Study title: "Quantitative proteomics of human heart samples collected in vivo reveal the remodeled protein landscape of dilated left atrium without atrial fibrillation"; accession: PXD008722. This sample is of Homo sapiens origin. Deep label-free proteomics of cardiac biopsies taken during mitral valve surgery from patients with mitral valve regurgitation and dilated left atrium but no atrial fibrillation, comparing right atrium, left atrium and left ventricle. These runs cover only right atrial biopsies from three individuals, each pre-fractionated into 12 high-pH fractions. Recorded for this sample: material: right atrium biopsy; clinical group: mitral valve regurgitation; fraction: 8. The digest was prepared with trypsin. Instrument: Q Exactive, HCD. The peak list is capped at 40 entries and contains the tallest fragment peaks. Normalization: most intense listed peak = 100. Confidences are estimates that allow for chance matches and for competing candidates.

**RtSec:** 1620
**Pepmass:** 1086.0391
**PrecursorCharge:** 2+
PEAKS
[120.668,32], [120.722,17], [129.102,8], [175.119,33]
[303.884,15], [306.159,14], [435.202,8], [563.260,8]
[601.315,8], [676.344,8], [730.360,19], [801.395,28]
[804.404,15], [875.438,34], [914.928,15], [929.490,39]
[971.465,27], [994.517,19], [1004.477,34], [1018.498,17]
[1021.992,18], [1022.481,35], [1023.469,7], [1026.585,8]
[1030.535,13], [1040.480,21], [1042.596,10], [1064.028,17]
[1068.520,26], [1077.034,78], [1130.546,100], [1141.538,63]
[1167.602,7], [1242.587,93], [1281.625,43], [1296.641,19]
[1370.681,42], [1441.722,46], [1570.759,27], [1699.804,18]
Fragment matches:
175.119 → y1 +R
306.159 → y2 +M
435.202 → y3 +E
563.260 → y4 +Q
676.344 → y5 +I
804.404 → y6 +Q
875.438 → y7 +A
1004.477 → y8 +E
1141.538 → y9 +H
1242.587 → y10 +T
1370.681 → y11 +K
1441.722 → y12 +A
1570.759 → y13 +E
1699.804 → y14 +E
914.928 → y15(2+) +E
971.465 → y16(2+) +L
1021.992 → y17(2+) +T
601.315 → b5
730.360 → b6 +E
801.395 → b7 +A
929.490 → b8 +K
1030.535 → b9 +T
1167.602 → b10 +H
1296.641 → b11 +E
1077.034 → precursor-H2O(2+)
ID: KTLEEEAKTHEAQIQEMR
Reliability: 0.99
PTMs: none | Precursor error: -2.4 ppm | Matched intensity: 66% | Bonds covered: 17 of 17 | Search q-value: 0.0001 | Protein: Myosin-9 (MYH9, P35579) | Residues the ladder does not order: none